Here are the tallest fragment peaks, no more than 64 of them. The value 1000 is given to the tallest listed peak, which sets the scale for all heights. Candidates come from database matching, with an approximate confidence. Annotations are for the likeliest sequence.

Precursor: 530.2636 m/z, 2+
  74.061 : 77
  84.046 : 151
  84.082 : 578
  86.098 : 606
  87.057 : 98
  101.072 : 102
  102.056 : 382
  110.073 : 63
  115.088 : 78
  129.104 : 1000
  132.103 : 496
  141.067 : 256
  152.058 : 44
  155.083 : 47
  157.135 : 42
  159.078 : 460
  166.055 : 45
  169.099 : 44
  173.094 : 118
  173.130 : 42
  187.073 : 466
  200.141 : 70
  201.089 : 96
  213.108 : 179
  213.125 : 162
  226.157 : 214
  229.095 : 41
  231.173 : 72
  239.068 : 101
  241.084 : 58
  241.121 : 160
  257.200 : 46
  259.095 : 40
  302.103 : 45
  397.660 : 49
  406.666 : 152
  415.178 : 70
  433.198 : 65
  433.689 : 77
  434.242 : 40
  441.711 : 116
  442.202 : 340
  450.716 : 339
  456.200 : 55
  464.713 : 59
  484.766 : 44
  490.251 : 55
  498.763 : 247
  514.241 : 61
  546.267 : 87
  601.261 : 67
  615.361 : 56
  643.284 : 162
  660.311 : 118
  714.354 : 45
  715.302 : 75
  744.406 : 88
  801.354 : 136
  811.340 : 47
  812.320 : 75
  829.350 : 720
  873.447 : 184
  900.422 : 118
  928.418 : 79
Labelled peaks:
829.350  b7
86.098  immonium L/I
132.103  y1
187.073  b2
159.078  a2
102.056  immonium E
873.447  y7
406.666  b7-NH3++
84.046  immonium E-H2O
801.354  a7
900.422  a8
87.057  immonium N
744.406  y6
928.418  b8
812.320  b7-NH3
715.302  b6
231.173  y2
415.178  b7++
601.261  b5
514.241  int(ERNN)
464.713  b8++
615.361  y5
456.200  b8-NH3++
811.340  b7-H2O
Peptide candidates: {"GEEERNNVL": "99%"}
Molecular formula: C42H70N14O18 | Precursor error: +12.6 ppm | Intensity explained: 46% | Backbone bonds with an ion: 7 of 8 | Protein match: Zinc finger protein 185 (ZNF185, O15231) | Taxon: Homo sapiens | Residues whose order the peaks leave open: G1-E2

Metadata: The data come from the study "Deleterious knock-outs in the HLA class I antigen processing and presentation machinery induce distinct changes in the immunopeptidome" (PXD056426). Sample organism: Homo sapiens. Enzyme field: none; sample not digested. Instrument: Q Exactive HF; fragmentation: HCD.